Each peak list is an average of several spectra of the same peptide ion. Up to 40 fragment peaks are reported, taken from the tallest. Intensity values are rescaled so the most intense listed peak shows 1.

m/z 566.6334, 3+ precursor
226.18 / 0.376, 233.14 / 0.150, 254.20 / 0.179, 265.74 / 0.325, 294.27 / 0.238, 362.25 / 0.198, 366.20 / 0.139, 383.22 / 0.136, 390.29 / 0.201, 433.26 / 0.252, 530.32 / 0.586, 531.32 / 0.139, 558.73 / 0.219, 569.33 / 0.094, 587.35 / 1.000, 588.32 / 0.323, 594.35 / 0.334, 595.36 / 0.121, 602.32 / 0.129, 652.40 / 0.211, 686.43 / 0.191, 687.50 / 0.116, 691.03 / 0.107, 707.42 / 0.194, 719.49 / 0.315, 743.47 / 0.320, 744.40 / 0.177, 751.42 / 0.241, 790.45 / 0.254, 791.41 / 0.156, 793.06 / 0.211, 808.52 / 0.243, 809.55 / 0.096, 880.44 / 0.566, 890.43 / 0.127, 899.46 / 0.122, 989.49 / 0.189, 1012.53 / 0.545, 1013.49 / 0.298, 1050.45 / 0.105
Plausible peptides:
* ILDHDITFGVGPAGTGK, probability 99%
Mods: none; Calculated monoisotopic mass: 1696.8784 Da; Matched intensity: 65%; Backbone bonds with an ion: 10 of 16; Protein: PhoH-like protein (ybeZ, P0A9K3); Position in protein: 132-148; Order not fixed by the main ion series: L2-D5, G14-K17
Ions assigned: 265.74 -> y6^2 | 294.27 -> y7^2 | 362.25 -> y4 | 433.26 -> y5 | 530.32 -> y6 | 531.32 -> y6 13C | 569.33 -> y7-H2O | 587.35 -> y7 | 588.32 -> y7 13C | 594.35 -> b5 | 595.36 -> b5 13C | 686.43 -> y8 | 707.42 -> b6 | 743.47 -> y9 | 744.40 -> y9 13C | 790.45 -> b7-H2O | 791.41 -> b7-H2O 13C | 793.06 -> y16^2 | 808.52 -> b7 | 809.55 -> b7 13C | 890.43 -> y10 | 1012.53 -> b9 | 1013.49 -> b9 13C

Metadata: The sample was obtained from Escherichia coli. Fragmentation method: HCD. Low-resolution MS/MS; allow 0.5 m/z on fragment masses.